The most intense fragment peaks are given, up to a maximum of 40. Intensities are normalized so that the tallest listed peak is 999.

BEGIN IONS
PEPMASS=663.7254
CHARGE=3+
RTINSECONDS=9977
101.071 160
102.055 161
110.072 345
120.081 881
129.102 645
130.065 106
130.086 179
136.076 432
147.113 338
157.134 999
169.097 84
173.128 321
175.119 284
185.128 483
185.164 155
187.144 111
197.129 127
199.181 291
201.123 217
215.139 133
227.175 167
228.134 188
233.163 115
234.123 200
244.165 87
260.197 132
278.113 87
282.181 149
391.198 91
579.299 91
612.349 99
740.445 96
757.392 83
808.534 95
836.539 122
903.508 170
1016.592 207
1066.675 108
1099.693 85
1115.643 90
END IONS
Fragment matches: {"147.113": "y1 +K", "260.197": "y2 +I", "612.349": "y5 +NTH", "740.445": "y6 +K", "903.508": "y7 +Y", "1016.592": "y8 +I", "1115.643": "y9 +V", "185.128": "b2 +AI", "129.102": "y1-H2O", "130.086": "y1-NH3", "157.134": "a2", "173.128": "int(SI-CO)", "199.181": "int(IL-CO)", "201.123": "int(SI)", "227.175": "int(IL)", "228.134": "int(LN)", "278.113": "int(NY)", "391.198": "int(LNY)", "110.072": "immonium H", "136.076": "immonium Y"}
Possible sequences:
1. AIVSILNYVIYKNTHIK - 0.99
Modified residues: none
Elemental formula: C94H153N23O24
Mass error: +4.3 ppm
Share of listed intensity explained: 63%
Organism: Homo sapiens
Precursor neutral mass: 1988.154 Da
Residues whose order the peaks leave open: A1-I2, V3-Y8, N13-H15

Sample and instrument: The sample was obtained from Homo sapiens. The sample: material: peripheral blood mononuclear cells; treatment: inflammatory stimulation plus dexamethasone; extract: nuclear proteins; method: Q Exactive LC-MS/MS. Proteolysis was carried out with trypsin. Spectra were acquired by HCD fragmentation.